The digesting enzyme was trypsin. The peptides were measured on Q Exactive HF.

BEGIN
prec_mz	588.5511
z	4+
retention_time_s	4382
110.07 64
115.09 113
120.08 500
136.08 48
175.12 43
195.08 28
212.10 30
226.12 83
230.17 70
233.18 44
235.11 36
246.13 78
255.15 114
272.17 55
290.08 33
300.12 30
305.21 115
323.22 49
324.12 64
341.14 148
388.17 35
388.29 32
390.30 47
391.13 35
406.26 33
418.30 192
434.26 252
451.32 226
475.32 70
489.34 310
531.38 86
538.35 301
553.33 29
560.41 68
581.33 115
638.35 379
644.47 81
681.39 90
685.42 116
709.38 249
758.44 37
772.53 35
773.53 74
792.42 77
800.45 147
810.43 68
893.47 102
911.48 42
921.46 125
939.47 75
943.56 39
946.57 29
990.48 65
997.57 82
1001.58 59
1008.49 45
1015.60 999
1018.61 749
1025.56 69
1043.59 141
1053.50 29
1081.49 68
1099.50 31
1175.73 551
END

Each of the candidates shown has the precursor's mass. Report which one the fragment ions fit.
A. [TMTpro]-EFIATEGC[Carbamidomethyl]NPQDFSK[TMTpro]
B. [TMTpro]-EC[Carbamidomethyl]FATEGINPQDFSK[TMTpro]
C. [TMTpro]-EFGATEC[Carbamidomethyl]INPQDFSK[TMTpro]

Option: C; peptide: [TMTpro]-EFGATEC[Carbamidomethyl]INPQDFSK[TMTpro].

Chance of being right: 99%
Fragment annotation:
mz,ion
120.08,immonium F
305.21,cleaved tag
341.14,int PQD
388.17,int C[Carbamidomethyl]IN
391.13,int TEC[Carbamidomethyl]
406.26,a1
434.26,b1
451.32,y1
538.35,y2
553.33,a2
581.33,b2
638.35,b3
681.39,a4
685.42,y3
709.38,b4
792.42,b5-H2O
800.45,y4
810.43,b5
911.48,y5-NH3
921.46,b6-H2O
939.47,b6
1025.56,y6
1081.49,b7-H2O
1099.50,b7